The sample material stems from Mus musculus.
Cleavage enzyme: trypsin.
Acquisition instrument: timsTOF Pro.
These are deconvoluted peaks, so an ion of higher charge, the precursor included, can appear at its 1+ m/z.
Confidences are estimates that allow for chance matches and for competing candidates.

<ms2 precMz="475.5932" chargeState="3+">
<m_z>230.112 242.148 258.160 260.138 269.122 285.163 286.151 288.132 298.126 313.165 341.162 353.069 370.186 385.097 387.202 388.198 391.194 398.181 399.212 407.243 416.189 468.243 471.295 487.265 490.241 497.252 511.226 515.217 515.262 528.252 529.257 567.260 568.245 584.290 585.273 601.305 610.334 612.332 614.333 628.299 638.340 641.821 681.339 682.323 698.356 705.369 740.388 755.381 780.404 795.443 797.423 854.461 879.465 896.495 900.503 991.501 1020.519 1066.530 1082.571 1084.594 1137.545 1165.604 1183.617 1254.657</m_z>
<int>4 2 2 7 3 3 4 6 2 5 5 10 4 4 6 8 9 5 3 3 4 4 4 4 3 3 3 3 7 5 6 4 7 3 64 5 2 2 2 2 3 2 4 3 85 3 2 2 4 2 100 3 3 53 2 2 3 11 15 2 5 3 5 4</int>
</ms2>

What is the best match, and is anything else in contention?
- LGATWVVLGHSER (confidence 99%)

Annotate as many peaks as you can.
230.112 is int(GAT); 242.148 is b3; 260.138 is int(TW-28); 286.151 is y2-18; 288.132 is int(TW); 387.202 is int(TWV); 391.194 is y3; 399.212 is y7(2+); 416.189 is int(GATW); 511.226 is y4-17; 528.252 is y4; 567.260 is y5-18; 568.245 is y5-17; 585.273 is y5; 610.334 is b6-18; 698.356 is y6; 780.404 is y7-17; 797.423 is y7; 879.465 is y8-17; 896.495 is y8; 1082.571 is y9; 1165.604 is y10-18; 1183.617 is y10; 1254.657 is y11

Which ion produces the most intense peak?
The ion y7 gives the peak at m/z 797.423; it corresponds to the last 7 residues (VLGHSER), charge 1+.